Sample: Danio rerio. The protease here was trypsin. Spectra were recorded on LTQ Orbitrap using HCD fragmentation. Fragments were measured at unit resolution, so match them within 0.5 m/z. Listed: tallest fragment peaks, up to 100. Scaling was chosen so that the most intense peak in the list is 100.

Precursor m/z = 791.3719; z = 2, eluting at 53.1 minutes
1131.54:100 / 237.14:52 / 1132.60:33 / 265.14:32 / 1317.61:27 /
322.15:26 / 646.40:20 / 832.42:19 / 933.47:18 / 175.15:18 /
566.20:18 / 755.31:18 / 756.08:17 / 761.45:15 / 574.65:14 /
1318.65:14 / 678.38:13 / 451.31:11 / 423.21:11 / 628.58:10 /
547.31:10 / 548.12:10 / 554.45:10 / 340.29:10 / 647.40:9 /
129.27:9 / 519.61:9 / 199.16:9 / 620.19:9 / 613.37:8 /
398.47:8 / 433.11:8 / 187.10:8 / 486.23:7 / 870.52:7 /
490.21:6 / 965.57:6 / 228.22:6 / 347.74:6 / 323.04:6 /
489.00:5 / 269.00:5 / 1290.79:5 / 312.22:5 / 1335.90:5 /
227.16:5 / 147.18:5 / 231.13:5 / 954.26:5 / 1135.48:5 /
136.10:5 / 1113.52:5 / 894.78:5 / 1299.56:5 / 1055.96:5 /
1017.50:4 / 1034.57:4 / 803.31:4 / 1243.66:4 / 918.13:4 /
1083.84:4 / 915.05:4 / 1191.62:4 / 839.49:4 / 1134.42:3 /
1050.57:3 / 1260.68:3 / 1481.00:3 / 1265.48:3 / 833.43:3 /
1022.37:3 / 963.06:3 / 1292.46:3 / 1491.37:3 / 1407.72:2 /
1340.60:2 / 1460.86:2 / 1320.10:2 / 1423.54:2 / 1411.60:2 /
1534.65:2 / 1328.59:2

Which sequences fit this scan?
TYGEPTTADGVSLDR
ID confidence: 99%

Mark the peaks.
imm. Y 136.10, y1 175.15, a2 237.14, b2 265.14, b3 322.15, a4 423.21, b4-18 433.11, b4 451.31, y4 490.21, y11^2+ 566.20, y6 646.40, y6 13C 647.40, y7 761.45, b8-18 803.31, y8 832.42, y8 13C 833.43, y9 933.47, y10-17 1017.50, y10 1034.57, y11-18 1113.52, y11 1131.54, y11 13C 1132.60, y12-17 1243.66, y12 1260.68, b13 1292.46, y13-18 1299.56, y13 1317.61, y13 13C 1318.65, b14 1407.72

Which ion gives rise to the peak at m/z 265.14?
The ion at m/z 265.14 is b2, corresponding to the first 2 residues (TY), charge 1+.

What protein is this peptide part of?
Phospholipid-transporting ATPase (atp8b1, E7FFK0), residues 469 to 483.

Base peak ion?
The m/z 1131.54 peak is y11, meaning the last 11 residues (PTTADGVSLDR), charge 1+.